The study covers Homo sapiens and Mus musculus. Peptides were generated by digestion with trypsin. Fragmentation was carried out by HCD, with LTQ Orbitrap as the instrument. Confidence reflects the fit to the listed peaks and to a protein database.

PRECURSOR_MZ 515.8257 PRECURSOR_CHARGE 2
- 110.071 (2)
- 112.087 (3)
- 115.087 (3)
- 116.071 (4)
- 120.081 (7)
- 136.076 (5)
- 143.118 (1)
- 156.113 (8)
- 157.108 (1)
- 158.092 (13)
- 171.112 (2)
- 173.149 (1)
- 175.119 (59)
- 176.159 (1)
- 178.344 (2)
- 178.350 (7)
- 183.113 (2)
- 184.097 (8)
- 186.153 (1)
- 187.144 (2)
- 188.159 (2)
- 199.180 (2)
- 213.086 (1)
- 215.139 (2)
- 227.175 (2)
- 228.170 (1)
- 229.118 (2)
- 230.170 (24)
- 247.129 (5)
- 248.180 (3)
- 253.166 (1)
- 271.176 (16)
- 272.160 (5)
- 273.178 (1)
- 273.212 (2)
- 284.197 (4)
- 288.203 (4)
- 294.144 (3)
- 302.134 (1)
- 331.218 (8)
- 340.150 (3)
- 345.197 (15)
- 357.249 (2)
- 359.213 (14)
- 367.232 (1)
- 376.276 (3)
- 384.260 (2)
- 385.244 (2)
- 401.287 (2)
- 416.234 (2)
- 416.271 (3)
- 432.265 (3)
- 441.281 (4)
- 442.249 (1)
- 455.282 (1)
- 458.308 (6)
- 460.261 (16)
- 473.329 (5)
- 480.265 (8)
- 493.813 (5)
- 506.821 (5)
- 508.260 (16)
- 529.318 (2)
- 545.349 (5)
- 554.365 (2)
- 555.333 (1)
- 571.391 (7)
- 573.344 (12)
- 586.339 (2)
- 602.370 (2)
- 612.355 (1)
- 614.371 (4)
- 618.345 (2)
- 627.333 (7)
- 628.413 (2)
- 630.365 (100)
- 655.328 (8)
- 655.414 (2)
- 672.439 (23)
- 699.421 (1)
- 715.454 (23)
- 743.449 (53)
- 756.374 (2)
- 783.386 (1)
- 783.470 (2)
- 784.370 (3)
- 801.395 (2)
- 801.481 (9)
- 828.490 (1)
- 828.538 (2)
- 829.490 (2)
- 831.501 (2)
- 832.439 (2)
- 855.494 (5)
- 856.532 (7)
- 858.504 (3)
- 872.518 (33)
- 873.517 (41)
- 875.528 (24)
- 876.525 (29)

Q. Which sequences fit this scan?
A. [TMT6plex]-ETLGLLR (prob. 0.99)

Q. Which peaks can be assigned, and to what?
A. 112.087 R-NH3 immonium, 143.118 internal LG-CO, 157.108 y(1)-H2O, 158.092 y(1)-NH3, 171.112 internal LG, 175.119 y(1), 187.144 internal TL-CO, 199.180 internal LL-CO, 215.139 internal TL, 227.175 internal LL, 230.170 tag ion, 271.176 y(2)-NH3, 272.160 internal TLG, 284.197 internal LGL, 288.203 y(2), 331.218 a(1), 359.213 b(1), 384.260 y(3)-NH3, 385.244 internal TLGL, 401.287 y(3), 432.265 a(2), 441.281 y(4)-NH3, 442.249 b(2)-H2O, 458.308 y(4), 460.261 b(2), 506.821 p-H2O++, 545.349 a(3), 554.365 y(5)-NH3, 555.333 b(3)-H2O, 571.391 y(5), 573.344 b(3), 602.370 a(4), 612.355 b(4)-H2O, 630.365 b(4), 655.414 y(6)-NH3, 672.439 y(6), 715.454 a(5), 743.449 b(5), 828.538 a(6), 856.532 b(6)

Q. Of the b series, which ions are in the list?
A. b1, b2, b3, b4, b5 and b6.

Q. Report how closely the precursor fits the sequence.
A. The calculated m/z comes out at 515.8265, for an error of -1.6 ppm.

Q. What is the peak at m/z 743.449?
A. m/z 743.449 represents b(5), namely the first 5 residues (ETLGL), charge 1+.